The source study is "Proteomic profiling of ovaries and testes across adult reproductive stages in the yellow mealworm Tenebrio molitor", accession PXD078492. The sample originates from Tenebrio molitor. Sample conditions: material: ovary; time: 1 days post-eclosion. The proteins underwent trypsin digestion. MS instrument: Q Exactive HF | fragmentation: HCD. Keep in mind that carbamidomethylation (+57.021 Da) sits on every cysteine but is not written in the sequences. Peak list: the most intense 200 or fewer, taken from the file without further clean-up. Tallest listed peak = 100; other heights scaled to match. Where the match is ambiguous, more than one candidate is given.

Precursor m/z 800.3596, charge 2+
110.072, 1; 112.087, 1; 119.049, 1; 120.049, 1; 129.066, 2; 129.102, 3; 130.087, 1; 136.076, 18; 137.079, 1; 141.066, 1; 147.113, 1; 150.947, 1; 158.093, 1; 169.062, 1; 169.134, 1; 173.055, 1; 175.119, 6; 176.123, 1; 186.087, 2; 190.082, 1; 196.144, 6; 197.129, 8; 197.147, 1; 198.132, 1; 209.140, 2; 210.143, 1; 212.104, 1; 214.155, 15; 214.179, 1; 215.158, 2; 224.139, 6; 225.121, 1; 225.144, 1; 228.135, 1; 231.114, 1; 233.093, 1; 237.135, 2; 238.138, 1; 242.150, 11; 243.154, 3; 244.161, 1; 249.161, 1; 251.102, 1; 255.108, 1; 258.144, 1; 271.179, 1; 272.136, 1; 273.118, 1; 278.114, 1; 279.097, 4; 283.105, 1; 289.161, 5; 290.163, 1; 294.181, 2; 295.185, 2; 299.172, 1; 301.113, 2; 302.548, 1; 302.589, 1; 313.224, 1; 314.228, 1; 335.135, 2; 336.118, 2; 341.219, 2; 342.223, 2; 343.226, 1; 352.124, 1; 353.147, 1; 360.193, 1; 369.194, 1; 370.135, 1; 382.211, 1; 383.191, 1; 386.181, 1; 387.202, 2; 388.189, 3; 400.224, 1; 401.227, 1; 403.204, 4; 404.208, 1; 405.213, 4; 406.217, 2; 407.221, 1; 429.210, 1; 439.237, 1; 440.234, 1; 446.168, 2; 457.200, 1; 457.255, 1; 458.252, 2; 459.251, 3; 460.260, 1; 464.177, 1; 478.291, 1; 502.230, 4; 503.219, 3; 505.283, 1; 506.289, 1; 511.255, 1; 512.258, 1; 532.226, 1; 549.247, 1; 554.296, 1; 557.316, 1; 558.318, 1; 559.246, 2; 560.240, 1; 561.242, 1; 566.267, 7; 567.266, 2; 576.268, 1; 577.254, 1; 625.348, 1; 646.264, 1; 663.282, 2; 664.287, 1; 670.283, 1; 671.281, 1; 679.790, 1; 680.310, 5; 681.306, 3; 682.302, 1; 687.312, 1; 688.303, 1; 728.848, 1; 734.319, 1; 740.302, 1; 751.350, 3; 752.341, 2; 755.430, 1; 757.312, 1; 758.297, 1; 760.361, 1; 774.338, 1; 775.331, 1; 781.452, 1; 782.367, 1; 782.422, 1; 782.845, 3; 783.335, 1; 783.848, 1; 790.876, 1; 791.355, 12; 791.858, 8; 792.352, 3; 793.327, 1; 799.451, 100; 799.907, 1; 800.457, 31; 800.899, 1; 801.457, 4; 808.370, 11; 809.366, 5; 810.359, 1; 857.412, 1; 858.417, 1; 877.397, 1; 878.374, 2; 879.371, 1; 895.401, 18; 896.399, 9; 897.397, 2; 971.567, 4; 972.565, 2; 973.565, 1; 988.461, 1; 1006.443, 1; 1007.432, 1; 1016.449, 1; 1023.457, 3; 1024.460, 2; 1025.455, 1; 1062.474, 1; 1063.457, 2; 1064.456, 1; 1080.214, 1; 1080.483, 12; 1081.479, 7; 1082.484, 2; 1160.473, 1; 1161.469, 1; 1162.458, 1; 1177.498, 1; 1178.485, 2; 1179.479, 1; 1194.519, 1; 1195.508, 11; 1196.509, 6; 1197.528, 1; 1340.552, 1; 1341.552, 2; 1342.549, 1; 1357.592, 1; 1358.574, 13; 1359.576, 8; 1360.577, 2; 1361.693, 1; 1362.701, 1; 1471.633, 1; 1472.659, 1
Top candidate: QLYN[+0.9840]GQSGANYNNR
Confidence in the match: firm
Theoretical neutral mass: 1598.7073 Da
Precursor error: -1.7 ppm
Matched intensity: 53%
Bonds covered: 12 of 13
Neutral mass: 1598.705 Da
Fragment matches:
895.401	y8
136.076	immonium Y
214.155	a2
1358.574	y12
1080.483	y10
791.355	prec-H2O++
1195.508	y11
242.150	b2
808.370	y7
896.399	y8 iso1
791.858	prec-H2O++ iso1
1359.576	y12 iso1
1081.479	y10 iso1
566.267	y4
1196.509	y11 iso1
224.139	b2-H2O
175.119	y1
680.310	y5
289.161	y2
809.366	y7 iso1
502.230	b4-H2O
279.097	YN[+0.9840] internal
405.213	b3
403.204	y3
792.352	prec-H2O++ iso2
751.350	y6
1023.457	y9
388.189	b3-NH3
243.154	b2 iso1
387.202	b3-H2O
1341.552	y12-NH3
129.066	GA internal
1178.485	y11-NH3
1360.577	y12 iso2
1024.460	y9 iso1
878.374	y8-NH3
1063.457	y10-NH3
406.217	b3 iso1
559.246	b5-H2O
336.118	YN[+0.9840]G internal
567.266	y4 iso1
1082.484	y10 iso2
663.282	y5-NH3
215.158	a2 iso1
897.397	y8 iso2
186.087	GQ internal
301.113	N[+0.9840]GQ internal
225.121	b2-NH3
1006.443	y9-NH3
560.240	b5-NH3
1064.456	y10-NH3 iso1
278.114	NY internal
137.079	immonium Y iso1
1179.479	y11-NH3 iso1
774.338	b7-H2O
687.312	b6-H2O
386.181	y3-NH3
464.177	YN[+0.9840]GQ internal
1177.498	y11-H2O
1340.552	y12-H2O
158.093	y1-NH3
407.221	b3 iso2
290.163	y2 iso1
879.371	y8-NH3 iso1
549.247	y4-NH3
272.136	y2-NH3
532.226	y10-NH3++
734.319	y6-NH3
775.331	b7-NH3
877.397	y8-H2O
176.123	y1 iso1
225.144	b2-H2O iso1
173.055	N[+0.9840]G internal
1342.549	y12-NH3 iso1
251.102	YN[+0.9840]-CO internal
664.287	y5-NH3 iso1
273.118	GQS internal
404.208	y3 iso1
255.108	GQS-H2O internal
679.790	y12++
561.242	b5-NH3 iso1
1016.449	b10-H2O
112.087	immonium R-NH3
1062.474	y10-H2O
1025.455	y9 iso2